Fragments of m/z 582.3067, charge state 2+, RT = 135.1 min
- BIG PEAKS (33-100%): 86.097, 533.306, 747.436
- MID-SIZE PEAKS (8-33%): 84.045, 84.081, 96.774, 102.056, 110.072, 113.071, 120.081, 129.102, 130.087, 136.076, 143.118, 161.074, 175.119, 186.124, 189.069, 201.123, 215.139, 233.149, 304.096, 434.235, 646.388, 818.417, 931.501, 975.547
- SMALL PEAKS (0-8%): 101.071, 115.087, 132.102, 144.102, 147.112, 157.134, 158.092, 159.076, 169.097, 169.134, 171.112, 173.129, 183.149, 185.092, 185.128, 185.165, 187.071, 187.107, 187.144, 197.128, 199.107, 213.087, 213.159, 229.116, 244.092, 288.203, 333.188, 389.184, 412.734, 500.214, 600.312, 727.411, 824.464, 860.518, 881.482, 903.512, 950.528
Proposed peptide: GMDITIVTSAR (99%)
Modified residues: none
Elemental formula: C48H86N14O17S
Theoretical neutral mass: 1162.6016 Da
Error: -2.4 ppm
Share of listed intensity explained: 53%
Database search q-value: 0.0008
Order taken from the database: G1-M2, S9-A10
Peak identities: 86.10 [imm. L/I] | 158.09 [y(1)-NH3] | 159.08 [internal SA] | 161.07 [a(2)] | 173.13 [internal VT-CO] | 175.12 [y(1)] | 185.17 [internal IV-CO] | 187.14 [internal IT-CO] | 189.07 [b(2)] | 197.13 [internal IT-H2O] | 201.12 [internal VT] | 213.16 [internal IV] | 215.14 [internal IT] | 304.10 [b(3)] | 333.19 [y(3)] | 434.24 [y(4)] | 500.21 [b(5)-H2O] | 533.31 [y(5)] | 646.39 [y(6)] | 747.44 [y(7)] | 860.52 [y(8)] | 975.55 [y(9)]

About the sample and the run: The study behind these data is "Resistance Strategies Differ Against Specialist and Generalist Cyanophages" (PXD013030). The sample: organism: Synechococcus; treatment: cyanophage infection. The proteins were cleaved with trypsin. The spectra come from Q Exactive, and fragmentation was by HCD.